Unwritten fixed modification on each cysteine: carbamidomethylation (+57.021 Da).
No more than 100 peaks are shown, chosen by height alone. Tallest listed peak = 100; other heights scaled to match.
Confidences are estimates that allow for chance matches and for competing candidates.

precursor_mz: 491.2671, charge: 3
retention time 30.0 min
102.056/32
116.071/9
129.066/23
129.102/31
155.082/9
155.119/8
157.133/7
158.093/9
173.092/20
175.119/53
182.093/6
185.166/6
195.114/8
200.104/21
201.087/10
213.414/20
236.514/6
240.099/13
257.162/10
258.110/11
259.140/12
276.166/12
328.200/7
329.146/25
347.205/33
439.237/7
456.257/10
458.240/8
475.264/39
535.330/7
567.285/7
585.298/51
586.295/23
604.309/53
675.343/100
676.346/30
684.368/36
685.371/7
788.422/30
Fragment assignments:
  175.119 y1 +R
  276.166 y2 +T
  347.205 y3 +A
  475.264 y4 +Q
  604.309 y5 +E
  675.343 y6 +A
  788.422 y7 +I
  257.162 b2 +KQ
  328.200 b3 +A
  456.257 b4 +Q
  585.298 b5 +E
  684.368 b6 +V
  158.093 y1-NH3
  259.140 y2-NH3
  458.240 y4-NH3
  439.237 b4-NH3
  567.285 b5-H2O
  155.082 int AT-H2O
  173.092 int AT
  200.104 int QA
  201.087 int AE
  240.099 int QE-H2O
  258.110 int QE
  329.146 int AQE
  102.056 imm. E
  586.295 b5 13C
  676.346 y6 13C
  685.371 b6 13C
Peptide: KQAQEVIAEQATR [likely]; else KQAQEVLAEQATR [unlikely]
These differ only by I and L, which have the same mass.

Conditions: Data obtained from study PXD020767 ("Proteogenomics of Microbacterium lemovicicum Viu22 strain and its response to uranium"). Material from Microbacterium sp. LEw-1055 was analysed. Experimental condition: strain: Viu22. The protease used was trypsin. Acquisition instrument: Q Exactive HF.